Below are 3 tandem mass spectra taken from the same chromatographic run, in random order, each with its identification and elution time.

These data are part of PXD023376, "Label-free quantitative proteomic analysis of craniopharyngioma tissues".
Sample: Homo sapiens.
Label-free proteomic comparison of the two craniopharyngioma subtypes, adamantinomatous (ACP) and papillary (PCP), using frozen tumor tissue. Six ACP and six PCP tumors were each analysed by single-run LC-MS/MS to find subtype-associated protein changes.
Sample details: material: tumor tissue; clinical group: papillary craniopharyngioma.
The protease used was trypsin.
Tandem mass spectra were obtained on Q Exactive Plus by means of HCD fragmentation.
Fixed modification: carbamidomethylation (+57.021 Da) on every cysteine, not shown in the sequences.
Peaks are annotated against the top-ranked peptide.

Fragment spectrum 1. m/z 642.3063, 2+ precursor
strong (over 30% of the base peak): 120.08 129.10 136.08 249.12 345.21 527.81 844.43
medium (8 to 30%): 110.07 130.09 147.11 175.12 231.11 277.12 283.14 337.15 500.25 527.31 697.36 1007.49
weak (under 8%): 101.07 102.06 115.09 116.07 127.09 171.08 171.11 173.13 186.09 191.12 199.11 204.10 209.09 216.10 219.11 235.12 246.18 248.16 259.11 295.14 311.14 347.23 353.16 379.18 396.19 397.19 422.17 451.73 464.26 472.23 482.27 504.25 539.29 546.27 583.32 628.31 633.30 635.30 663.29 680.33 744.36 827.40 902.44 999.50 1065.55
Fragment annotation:
| m/z | ion |
|---|---|
| 147.11 | y1 |
| 248.16 | y2 |
| 345.21 | y3 |
| 482.27 | y4 |
| 583.32 | y5 |
| 697.36 | y6 |
| 844.43 | y7 |
| 1007.49 | y8 |
| 504.25 | y8++ |
| 277.12 | b2 |
| 129.10 | y1-H2O |
| 130.09 | y1-NH3 |
| 464.26 | y4-H2O |
| 680.33 | y6-NH3 |
| 827.40 | y7-NH3 |
| 259.11 | b2-H2O |
| 422.17 | b3-H2O |
| 102.06 | a1 |
| 249.12 | a2 |
| 633.30 | parent-H2O++ |
| 171.11 | PT-CO internal |
| 199.11 | PT internal |
| 216.10 | NT internal |
| 235.12 | HP internal |
| 283.14 | FY-CO internal |
| 311.14 | FY internal |
| 353.16 | NTH internal |
| 110.07 | H immonium |
| 120.08 | F immonium |
| 136.08 | Y immonium |
Rank 1: EFYFNTHPTK (99%)
Eluted at 41.4 min

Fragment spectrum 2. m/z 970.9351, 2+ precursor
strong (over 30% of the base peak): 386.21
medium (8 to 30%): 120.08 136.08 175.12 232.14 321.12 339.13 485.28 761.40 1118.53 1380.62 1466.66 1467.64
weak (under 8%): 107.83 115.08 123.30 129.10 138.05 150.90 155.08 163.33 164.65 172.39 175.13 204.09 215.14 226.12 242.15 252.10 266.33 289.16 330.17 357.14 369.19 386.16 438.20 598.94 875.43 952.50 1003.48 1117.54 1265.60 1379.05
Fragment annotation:
| m/z | ion |
|---|---|
| 175.12 | y1 |
| 289.16 | y2 |
| 386.21 | y3 |
| 485.28 | y4 |
| 761.40 | y6 |
| 875.43 | y7 |
| 1003.48 | y8 |
| 1118.53 | y9 |
| 1265.60 | y10 |
| 1380.62 | y11 |
| 1467.64 | y12 |
| 369.19 | y3-NH3 |
| 357.14 | b4-H2O |
| 120.08 | F immonium |
Rank 1: EASSVSDFN(deam)QNFEVPNR (95%)
Eluted at 98.7 min

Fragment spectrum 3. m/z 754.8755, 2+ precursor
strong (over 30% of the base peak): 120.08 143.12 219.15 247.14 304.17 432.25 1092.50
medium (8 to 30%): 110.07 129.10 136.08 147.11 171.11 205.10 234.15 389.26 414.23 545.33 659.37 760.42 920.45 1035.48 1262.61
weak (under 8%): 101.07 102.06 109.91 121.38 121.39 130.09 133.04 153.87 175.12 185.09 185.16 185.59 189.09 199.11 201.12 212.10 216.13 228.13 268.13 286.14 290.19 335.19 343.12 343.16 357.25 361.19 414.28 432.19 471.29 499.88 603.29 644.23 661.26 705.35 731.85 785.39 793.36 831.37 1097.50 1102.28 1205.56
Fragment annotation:
| m/z | ion |
|---|---|
| 147.11 | y1 |
| 234.15 | y2 |
| 335.19 | y3 |
| 432.25 | y4 |
| 545.33 | y5 |
| 659.37 | y6 |
| 760.42 | y7 |
| 920.45 | y8 |
| 1035.48 | y9 |
| 1092.50 | y10 |
| 603.29 | y11++ |
| 1262.61 | y12 |
| 705.35 | y13++ |
| 247.14 | b2 |
| 304.17 | b3 |
| 129.10 | y1-H2O |
| 130.09 | y1-NH3 |
| 216.13 | y2-H2O |
| 414.23 | y4-H2O |
| 219.15 | a2 |
| 143.12 | GI-CO internal |
| 171.11 | GI internal |
| 189.09 | TS internal |
| 199.11 | PT internal |
| 205.10 | FG internal |
| 228.13 | NL internal |
| 286.14 | IGD internal |
| 343.16 | GIGD internal |
| 120.08 | F immonium |
| 133.04 | C(cam) immonium |
Rank 1: VFGIGDCTNLPTSK (99%)
Eluted at 101.3 min